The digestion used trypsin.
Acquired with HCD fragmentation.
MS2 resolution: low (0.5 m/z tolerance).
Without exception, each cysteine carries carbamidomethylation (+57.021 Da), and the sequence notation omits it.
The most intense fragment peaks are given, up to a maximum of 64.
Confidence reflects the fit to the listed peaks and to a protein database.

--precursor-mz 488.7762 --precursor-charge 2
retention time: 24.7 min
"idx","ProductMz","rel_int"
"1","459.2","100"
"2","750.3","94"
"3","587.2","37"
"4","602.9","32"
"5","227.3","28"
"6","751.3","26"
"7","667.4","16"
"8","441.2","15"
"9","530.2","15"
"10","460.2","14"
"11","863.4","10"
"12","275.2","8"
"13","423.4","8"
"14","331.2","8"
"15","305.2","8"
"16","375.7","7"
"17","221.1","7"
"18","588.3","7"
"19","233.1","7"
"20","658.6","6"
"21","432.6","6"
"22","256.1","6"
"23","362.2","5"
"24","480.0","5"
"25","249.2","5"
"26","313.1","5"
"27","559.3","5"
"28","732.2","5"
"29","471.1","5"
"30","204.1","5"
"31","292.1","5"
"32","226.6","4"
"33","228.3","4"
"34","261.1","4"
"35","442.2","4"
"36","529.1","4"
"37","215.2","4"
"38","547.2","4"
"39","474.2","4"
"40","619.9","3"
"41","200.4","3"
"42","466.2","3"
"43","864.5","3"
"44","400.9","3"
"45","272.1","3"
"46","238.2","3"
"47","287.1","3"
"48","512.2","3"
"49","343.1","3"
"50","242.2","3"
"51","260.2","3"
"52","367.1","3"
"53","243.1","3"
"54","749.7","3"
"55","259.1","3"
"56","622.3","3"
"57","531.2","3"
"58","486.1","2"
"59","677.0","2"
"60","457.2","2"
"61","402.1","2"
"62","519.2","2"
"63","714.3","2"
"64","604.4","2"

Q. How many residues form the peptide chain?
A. It has 10 residues.

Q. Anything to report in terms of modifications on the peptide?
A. None to report.

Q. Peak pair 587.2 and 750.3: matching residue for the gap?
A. The peaks are 163.1 apart, matching tyrosine (Y) with residue mass 163.1.

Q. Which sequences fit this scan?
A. IIYGAPGTGK
Posterior probability: 99%

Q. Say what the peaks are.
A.
* 204.1 = y2
* 227.3 = b2
* 287.1 = y3-H2O
* 305.2 = y3
* 423.4 = y9-H2O++
* 441.2 = y5-H2O
* 459.2 = y5
* 460.2 = y5 13C
* 512.2 = y6-H2O
* 530.2 = y6
* 531.2 = y6 13C
* 587.2 = y7
* 588.3 = y7 13C
* 750.3 = y8
* 751.3 = y8 13C
* 863.4 = y9
* 864.5 = y9 13C

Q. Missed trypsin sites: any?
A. No site was missed.

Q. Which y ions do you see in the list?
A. y2, y3, y5, y6, y7, y8 and y9.

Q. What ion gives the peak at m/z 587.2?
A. Peak at m/z 587.2, assigned y7: the last 7 residues (GAPGTGK), charge 1+.